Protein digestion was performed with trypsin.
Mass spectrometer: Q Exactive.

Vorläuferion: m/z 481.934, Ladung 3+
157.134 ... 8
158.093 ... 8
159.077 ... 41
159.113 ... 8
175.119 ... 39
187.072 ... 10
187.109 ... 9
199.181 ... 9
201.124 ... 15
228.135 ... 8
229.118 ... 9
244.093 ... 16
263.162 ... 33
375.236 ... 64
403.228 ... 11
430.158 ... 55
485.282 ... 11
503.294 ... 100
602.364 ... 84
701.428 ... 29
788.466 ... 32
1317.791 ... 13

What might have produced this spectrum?
DAQDILSVVQSLR (confidence 99%)

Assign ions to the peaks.
y1-17 158.09, a2 159.08, int SV-28 159.11, y1 175.12, b2 187.07, int SV 187.11, int LS 201.12, int VQ 228.14, int DI 229.12, int QD 244.09, y3 375.24, b4 430.16, y4-18 485.28, y4 503.29, y5 602.36, y6 701.43, y7 788.47

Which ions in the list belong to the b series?
b2 and b4.

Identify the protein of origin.
Bifunctional aspartokinase/homoserine dehydrogenase (THAPS_29008, B5YNN0, Thalassiosira pseudonana), residues 183 to 195.

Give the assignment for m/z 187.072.
The peak at m/z 187.072 comes from b2, that is, the first 2 residues (DA), charge 1+.

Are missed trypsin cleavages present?
No missed cleavages.